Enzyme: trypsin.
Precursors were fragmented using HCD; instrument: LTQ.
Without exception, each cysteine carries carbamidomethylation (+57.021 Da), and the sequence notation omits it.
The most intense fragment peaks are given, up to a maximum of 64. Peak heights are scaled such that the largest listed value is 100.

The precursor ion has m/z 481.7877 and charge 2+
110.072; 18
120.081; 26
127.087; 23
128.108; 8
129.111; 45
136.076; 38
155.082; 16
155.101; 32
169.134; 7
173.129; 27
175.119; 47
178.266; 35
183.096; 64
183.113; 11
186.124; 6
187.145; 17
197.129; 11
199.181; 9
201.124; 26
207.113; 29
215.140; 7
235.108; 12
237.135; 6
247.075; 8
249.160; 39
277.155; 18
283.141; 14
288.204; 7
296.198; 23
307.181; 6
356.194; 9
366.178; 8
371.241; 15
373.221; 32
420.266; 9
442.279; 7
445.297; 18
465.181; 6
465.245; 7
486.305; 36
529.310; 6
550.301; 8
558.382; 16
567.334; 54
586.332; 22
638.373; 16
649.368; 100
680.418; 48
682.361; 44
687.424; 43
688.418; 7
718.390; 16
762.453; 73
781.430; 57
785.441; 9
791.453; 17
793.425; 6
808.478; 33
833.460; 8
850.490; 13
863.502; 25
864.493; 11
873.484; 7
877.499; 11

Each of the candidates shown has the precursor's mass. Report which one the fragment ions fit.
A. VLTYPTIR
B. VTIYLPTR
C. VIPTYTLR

Answer: B
Matches (b and y ions) = 5 for A, 7 for B and 3 for C.

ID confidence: almost certain
Fragment matches:
imm(Y) 136.076
a(2)+ 173.129
y(1)+ 175.119
b(2)-H2O+ 183.113
b(2)+ 201.124
b(3)-H2O+ 296.198
y(3)-NH3+ 356.194
y(3)+ 373.221
y(4)+ 486.305
y(5)+ 649.368
y(6)+ 762.453
y(7)+ 863.502